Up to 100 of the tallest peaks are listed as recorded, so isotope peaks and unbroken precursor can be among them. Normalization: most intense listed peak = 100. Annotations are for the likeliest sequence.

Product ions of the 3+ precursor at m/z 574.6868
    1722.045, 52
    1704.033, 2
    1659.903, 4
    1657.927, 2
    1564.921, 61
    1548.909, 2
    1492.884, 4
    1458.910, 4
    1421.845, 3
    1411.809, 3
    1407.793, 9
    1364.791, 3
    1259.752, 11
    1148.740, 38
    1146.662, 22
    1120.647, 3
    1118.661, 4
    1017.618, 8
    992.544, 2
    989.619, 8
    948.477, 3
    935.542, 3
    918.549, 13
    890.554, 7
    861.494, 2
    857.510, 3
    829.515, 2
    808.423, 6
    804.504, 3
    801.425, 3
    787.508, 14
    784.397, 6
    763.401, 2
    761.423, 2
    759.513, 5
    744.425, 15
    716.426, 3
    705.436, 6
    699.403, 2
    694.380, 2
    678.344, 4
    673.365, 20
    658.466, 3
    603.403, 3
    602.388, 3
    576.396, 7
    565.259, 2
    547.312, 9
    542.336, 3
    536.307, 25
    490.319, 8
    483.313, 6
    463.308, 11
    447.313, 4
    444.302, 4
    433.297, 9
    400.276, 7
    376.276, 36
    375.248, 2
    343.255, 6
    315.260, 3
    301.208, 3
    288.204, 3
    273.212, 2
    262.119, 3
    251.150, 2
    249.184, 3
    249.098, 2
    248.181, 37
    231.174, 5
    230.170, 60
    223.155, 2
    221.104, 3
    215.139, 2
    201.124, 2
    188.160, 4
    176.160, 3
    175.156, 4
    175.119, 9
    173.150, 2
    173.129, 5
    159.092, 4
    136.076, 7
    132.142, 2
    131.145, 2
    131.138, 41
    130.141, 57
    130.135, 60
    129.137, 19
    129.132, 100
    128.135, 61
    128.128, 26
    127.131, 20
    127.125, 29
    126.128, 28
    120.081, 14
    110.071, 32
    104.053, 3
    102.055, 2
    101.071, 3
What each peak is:
129.132: reporter ion
128.135: reporter ion
230.170: cleaved tag
130.135: reporter ion
130.141: reporter ion
1722.045: prec
131.138: reporter ion
376.276: y1
127.125: reporter ion
126.128: reporter ion
128.128: reporter ion
1146.662: b6
127.131: reporter ion
129.137: reporter ion
787.508: b3
918.549: b4
463.308: y2
1259.752: b7
1017.618: b5
989.619: a5
890.554: a4
576.396: y3
705.436: y4
759.513: a3
231.174: cleaved tag isotope
1118.661: a6
804.504: y5
1421.845: y8
104.053: immonium M
935.542: y6
301.208: b1
658.466: b2
131.145: reporter ion
223.155: y2-18^2
273.212: a1
102.055: immonium E
132.142: reporter ion isotope
Matches:
* (+229.16)-AK(+229.16)EMVELSK(+229.16) (prob. 99%)
Modified residues: a TMT 6/10/11-plex tag on the N-terminus, a TMT 6/10/11-plex tag on K2 and a TMT 6/10/11-plex tag on K9
Chemical formula: C68[13C]12H139N14[15N]3O21S
Calculated mass: 1721.0366 Da
Matched intensity: 62%
Cleavages seen: 8 of 8
Taxon: Homo sapiens
Neutral mass: 1721.039 Da

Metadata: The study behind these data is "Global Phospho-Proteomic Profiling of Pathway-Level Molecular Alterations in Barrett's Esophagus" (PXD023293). The origin of the sample is Homo sapiens. Recorded for this sample: material: esophageal biopsy; multiplexed: Barrett's esophagus, paired adjacent normal and non-Barrett's control biopsies. Proteins were digested with trypsin. The peptides were measured on Q Exactive HF-X. The peak lists were processed by MaxQuant, which moves fragments of known charge to their 1+ m/z.